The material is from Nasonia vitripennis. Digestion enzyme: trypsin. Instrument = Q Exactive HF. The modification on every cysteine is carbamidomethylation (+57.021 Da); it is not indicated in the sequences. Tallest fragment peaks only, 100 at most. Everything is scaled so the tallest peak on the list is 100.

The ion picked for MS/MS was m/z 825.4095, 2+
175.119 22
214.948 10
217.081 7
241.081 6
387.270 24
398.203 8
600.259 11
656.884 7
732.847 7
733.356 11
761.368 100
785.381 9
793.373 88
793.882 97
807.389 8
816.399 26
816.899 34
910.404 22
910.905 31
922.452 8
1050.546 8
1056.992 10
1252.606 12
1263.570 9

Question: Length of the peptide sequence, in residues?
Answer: The peptide has 15 residues.

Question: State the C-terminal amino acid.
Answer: Arginine (R).

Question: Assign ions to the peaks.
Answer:
- 175.119: y1
- 387.270: y3
- 398.203: b4
- 600.259: b6
- 732.847: y13++
- 733.356: y13++ isotope
- 761.368: y14++
- 816.399: precursor-H2O++
- 816.899: precursor-NH3++
- 922.452: y8
- 1050.546: y9
- 1252.606: y11
- 1263.570: b12

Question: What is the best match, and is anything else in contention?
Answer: KGPDSDKEGFSDLVR
Match confidence: confident, 99%

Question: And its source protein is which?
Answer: Chitinase (A0A7M7QHC3), residues 1115 to 1129.

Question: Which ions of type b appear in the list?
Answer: b4, b6 and b12.